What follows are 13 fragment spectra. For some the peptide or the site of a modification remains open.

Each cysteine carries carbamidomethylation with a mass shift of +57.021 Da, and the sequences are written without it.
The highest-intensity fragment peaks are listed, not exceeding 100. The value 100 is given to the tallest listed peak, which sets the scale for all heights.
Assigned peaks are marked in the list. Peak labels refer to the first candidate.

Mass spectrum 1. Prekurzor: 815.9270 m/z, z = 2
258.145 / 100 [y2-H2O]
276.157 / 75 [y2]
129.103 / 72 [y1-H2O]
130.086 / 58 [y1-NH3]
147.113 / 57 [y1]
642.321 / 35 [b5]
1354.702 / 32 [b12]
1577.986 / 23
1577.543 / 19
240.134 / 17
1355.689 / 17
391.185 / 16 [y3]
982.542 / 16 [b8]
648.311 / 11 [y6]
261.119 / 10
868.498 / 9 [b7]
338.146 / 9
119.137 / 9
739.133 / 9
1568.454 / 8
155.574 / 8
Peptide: RLQEDLINSGLDEK at M+1
Match probability: 90%

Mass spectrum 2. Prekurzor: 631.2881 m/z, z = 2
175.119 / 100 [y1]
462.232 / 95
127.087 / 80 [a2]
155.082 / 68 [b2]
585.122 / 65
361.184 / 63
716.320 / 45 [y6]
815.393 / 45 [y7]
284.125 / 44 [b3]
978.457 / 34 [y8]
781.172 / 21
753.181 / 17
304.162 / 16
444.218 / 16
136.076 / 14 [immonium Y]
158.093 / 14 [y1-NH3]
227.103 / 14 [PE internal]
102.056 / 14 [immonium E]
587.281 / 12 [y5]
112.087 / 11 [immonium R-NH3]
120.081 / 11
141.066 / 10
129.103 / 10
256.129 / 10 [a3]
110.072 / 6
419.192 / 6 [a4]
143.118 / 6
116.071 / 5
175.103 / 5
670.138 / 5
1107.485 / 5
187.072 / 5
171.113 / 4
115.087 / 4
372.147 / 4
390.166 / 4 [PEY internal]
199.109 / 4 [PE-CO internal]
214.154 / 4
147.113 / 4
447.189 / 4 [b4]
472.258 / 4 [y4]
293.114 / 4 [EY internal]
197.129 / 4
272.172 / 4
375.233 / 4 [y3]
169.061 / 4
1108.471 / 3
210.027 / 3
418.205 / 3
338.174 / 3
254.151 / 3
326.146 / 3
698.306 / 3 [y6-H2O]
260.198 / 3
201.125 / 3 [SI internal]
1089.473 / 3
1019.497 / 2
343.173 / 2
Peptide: GPEYVEDD[-18.0106]SIR
Match probability: 65%
Also possible: GPEYVED[-18.0106]DSIR - 20%

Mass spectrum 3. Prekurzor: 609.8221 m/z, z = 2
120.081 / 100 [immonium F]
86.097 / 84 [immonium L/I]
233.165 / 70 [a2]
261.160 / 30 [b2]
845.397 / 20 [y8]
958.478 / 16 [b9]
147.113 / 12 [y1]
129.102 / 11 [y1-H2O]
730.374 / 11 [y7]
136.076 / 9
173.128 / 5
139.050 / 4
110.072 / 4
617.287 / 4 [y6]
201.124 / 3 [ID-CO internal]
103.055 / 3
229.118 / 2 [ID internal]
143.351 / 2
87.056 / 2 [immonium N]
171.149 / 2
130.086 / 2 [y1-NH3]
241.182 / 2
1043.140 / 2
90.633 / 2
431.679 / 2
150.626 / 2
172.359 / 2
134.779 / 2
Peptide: FLIDLD[-18.0106]GTTNK
Match probability: 35%
Also possible: FLIDLDGTT[-18.0106]NK - 5%; FLIDLDGT[-18.0106]TNK - 5%

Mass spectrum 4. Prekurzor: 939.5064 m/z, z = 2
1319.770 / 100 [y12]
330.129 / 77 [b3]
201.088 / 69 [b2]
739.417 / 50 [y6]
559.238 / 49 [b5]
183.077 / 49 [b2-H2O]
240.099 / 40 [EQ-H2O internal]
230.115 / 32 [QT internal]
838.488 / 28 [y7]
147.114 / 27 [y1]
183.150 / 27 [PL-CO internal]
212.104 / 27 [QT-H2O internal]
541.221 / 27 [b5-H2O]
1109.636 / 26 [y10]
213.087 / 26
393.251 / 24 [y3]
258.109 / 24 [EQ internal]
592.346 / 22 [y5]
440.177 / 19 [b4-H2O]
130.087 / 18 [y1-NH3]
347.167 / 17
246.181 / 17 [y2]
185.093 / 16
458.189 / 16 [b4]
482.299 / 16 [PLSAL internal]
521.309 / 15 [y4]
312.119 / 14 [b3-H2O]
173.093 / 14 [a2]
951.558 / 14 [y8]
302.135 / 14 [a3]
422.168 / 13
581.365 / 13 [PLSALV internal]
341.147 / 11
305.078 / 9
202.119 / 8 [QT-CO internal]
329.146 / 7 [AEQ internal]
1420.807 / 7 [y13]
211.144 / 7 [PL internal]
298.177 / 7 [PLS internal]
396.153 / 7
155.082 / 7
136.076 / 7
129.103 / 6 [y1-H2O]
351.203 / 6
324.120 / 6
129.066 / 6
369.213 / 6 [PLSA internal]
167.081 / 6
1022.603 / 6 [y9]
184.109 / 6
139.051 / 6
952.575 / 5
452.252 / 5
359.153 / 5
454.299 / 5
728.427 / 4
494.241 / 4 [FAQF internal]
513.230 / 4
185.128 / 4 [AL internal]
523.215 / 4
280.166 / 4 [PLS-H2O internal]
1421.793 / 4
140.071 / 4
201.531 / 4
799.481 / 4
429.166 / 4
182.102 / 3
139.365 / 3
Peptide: [+27.9949]-TAEQTPLSALVFAQFVK
Match probability: 85%

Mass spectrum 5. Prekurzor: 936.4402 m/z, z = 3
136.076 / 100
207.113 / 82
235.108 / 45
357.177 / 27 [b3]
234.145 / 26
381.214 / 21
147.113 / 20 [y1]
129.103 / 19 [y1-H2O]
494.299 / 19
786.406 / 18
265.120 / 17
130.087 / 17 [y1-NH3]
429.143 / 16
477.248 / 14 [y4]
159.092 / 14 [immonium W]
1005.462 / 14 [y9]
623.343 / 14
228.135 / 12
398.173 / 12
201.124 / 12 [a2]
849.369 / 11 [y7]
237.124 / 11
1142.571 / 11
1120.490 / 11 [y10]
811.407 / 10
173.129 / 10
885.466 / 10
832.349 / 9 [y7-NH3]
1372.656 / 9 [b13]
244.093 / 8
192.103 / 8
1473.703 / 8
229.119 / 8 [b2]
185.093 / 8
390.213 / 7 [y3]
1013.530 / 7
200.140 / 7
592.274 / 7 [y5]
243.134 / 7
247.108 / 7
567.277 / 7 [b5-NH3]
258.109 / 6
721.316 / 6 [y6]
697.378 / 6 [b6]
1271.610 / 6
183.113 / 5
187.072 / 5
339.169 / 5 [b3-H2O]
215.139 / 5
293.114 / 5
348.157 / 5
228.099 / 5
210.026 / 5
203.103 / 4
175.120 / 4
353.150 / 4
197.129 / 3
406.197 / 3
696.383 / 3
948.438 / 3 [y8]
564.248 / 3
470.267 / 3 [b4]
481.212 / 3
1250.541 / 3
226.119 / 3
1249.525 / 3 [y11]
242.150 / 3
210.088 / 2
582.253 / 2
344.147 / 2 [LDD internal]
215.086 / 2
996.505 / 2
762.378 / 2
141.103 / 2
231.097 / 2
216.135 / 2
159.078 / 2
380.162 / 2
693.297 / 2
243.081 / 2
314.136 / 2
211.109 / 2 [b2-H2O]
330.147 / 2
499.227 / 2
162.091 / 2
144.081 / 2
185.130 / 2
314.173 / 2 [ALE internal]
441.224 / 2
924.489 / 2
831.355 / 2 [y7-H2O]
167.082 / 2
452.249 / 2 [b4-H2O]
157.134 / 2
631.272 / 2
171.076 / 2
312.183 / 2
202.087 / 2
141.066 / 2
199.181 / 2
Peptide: LDQINLDDLSGTSALEDGVQEDSGWK at M+2
Match probability: 98%

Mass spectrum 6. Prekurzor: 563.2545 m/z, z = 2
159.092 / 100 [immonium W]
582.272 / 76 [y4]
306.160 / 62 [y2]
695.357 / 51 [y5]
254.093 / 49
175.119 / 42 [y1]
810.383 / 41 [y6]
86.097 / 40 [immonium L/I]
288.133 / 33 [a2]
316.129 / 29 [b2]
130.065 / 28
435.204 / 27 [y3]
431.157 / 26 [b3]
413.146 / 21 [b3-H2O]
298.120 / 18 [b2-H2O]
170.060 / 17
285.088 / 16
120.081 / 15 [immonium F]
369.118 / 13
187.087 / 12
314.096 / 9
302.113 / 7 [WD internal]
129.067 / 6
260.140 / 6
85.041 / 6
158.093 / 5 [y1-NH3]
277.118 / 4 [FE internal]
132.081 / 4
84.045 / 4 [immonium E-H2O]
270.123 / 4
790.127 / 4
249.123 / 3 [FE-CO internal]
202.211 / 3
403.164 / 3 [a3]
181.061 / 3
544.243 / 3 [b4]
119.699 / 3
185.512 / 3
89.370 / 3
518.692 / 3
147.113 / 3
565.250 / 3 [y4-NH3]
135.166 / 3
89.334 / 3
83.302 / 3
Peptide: [+27.9949]-TWDLFEMR
Match probability: 85%

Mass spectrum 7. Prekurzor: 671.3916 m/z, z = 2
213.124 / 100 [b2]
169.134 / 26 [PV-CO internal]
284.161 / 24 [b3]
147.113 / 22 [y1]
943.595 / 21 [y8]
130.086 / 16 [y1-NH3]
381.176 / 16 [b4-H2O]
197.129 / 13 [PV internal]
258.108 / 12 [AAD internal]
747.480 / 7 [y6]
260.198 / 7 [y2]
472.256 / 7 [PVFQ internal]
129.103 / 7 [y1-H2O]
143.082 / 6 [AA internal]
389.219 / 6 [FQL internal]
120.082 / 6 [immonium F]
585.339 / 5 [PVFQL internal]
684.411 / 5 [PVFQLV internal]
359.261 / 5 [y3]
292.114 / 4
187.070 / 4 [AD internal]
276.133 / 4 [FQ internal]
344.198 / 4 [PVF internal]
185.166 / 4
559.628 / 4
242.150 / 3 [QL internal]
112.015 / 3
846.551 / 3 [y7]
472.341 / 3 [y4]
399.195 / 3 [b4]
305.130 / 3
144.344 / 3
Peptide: [+27.9949]-IAADPVFQLVLK
Match probability: 85%

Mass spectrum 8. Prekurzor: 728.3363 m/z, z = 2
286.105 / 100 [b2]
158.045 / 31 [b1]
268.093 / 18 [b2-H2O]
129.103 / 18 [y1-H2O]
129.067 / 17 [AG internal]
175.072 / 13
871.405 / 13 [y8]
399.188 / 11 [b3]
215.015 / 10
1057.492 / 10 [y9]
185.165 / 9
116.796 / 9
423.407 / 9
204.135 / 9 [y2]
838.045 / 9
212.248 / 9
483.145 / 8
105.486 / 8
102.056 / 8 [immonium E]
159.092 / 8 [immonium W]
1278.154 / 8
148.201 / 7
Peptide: [+27.9949]-EQIWEMQAHAGK
Match probability: 40%

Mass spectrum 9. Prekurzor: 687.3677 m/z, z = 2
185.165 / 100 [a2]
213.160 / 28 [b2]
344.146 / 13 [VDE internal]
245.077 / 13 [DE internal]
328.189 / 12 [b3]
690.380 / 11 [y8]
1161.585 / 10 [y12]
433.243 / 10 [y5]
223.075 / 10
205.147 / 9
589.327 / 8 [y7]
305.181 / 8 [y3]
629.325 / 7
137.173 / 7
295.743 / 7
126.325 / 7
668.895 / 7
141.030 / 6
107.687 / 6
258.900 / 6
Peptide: IVDEVQTGVGATGK
Match probability: 90%

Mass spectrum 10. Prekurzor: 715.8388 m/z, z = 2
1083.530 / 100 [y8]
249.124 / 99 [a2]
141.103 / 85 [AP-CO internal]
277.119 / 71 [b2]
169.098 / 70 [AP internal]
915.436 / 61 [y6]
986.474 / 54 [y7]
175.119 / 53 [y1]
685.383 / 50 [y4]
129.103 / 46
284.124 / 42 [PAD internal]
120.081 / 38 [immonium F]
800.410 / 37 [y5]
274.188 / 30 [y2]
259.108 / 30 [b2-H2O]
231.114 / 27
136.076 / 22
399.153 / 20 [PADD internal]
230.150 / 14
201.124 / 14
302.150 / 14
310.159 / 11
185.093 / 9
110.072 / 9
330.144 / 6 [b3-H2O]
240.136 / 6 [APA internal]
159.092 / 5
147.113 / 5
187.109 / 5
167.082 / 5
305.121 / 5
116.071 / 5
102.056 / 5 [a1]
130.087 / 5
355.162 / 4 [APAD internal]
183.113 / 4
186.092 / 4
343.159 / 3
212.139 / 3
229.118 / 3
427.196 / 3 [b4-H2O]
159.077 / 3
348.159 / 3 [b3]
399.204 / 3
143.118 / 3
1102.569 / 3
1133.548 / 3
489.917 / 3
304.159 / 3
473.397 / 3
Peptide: EFAPADDGK[+226.0776]VR
Match probability: 90%

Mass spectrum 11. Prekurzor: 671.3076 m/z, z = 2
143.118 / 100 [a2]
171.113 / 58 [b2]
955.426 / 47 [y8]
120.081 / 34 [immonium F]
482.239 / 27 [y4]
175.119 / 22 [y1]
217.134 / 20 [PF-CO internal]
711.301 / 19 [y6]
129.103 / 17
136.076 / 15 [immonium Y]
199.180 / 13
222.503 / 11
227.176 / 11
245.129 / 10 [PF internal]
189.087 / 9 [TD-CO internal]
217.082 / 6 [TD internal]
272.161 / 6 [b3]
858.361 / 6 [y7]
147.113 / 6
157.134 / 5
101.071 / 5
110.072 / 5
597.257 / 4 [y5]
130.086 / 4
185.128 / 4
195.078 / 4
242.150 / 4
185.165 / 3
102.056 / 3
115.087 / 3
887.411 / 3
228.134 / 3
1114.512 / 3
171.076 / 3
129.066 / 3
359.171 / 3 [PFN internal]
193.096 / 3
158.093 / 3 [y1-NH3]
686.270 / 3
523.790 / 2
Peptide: AVTDPFNN[+0.9840]GSYR
Match probability: 99%

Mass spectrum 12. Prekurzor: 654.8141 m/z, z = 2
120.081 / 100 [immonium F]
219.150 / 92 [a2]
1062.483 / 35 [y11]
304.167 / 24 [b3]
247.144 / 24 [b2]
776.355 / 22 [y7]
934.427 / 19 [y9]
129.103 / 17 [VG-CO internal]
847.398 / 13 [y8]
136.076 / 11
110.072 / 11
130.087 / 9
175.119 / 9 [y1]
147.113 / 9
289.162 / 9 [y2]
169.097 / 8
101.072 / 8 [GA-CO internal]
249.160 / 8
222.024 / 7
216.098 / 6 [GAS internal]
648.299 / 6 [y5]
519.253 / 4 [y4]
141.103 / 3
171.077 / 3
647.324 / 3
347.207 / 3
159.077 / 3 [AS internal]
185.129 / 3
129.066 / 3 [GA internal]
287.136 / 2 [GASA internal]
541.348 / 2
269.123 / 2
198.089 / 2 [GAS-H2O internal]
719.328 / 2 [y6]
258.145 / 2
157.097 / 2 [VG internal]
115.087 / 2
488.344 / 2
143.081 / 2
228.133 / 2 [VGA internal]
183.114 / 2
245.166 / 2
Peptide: FVGASAGAETENR
Match probability: 99%

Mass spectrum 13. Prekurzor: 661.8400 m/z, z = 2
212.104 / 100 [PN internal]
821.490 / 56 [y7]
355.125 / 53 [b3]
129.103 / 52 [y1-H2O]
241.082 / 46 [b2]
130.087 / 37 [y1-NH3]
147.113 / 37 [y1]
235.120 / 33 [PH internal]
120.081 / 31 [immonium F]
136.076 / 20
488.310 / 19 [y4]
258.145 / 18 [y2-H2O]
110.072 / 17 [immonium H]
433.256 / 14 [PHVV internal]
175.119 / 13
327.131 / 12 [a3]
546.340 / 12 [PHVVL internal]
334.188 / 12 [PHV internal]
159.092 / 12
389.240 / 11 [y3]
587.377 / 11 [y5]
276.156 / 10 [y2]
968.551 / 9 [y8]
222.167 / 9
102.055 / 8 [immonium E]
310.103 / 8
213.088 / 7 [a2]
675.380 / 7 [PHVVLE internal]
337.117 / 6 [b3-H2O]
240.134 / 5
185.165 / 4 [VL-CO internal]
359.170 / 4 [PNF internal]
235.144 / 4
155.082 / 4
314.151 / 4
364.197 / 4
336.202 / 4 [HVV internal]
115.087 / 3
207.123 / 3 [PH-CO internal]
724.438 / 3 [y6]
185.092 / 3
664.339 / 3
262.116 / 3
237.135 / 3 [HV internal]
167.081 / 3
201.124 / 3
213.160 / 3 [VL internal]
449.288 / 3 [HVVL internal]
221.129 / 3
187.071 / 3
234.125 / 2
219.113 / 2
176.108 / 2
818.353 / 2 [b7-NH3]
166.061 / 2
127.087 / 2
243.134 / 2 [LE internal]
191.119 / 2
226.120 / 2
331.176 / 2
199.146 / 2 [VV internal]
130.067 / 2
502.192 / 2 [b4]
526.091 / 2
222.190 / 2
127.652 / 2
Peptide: [+27.9949]-DPNFPHVVLEK
Match probability: 80%

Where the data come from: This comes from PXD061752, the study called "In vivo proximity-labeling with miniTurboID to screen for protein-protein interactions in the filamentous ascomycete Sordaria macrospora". Material from Sordaria macrospora was analysed. Digestion enzyme: trypsin. Tandem mass spectra were obtained on Q Exactive HF. Fragments with a clear isotope pattern were recalculated as singly charged ions.